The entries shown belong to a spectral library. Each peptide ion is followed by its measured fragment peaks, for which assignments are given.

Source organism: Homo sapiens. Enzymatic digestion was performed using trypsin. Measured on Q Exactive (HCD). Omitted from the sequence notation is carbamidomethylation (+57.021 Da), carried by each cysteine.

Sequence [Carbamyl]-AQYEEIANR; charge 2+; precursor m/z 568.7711
101.07	339	imm Q
102.06	63	imm E
115.05	239	b1
129.10	86	?
132.08	132	?
133.06	109	?
136.08	361	imm Y
173.06	86	?
175.12	181	y1
183.08	122	?
190.08	105	?
200.10	374	?
215.11	76	a2
221.64	59	?
243.11	384	b2
247.11	76	?
259.09	72	internal-EE
265.12	187	internal-YE-CO
270.14	85	?
272.13	61	y2-NH3
275.10	60	internal-YE-H2O
283.14	177	?
289.16	135	y2
293.11	183	internal-YE
360.20	332	y3
406.17	75	b3
422.16	124	internal-YEE
473.28	281	y4
502.74	191	y8-H2O++
550.28	93	?
584.31	68	y5-H2O
601.38	69	?
602.33	490	y5
686.35	73	?
713.36	74	y6-H2O
731.37	653	y6
843.51	87	?
877.41	63	y7-NH3
894.43	999	y7
1005.46	144	y8-NH3
Confidence in the match: probable

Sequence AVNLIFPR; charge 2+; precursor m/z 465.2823
101.07	340	?
102.06	363	?
110.07	496	?
120.08	723	imm F
129.10	676	?
130.09	193	?
136.08	251	?
143.12	999	a2
147.11	370	?
157.13	177	?
171.11	303	b2
175.12	448	y1
178.05	154	?
187.11	199	?
196.14	296	?
197.13	175	?
200.14	376	internal-NL-CO
204.13	284	?
210.03	165	?
219.67	741	?
224.14	262	?
228.13	191	internal-NL
255.15	398	y2-NH3
272.17	539	y2
279.13	396	?
285.16	327	b3
305.18	293	?
355.07	455	?
359.03	149	?
362.03	366	?
371.21	251	?
419.24	501	y3
431.72	246	?
467.27	162	?
467.75	204	?
480.27	156	?
508.27	199	?
532.32	835	y4
645.41	282	y5
759.45	979	y6
Confidence in the match: confident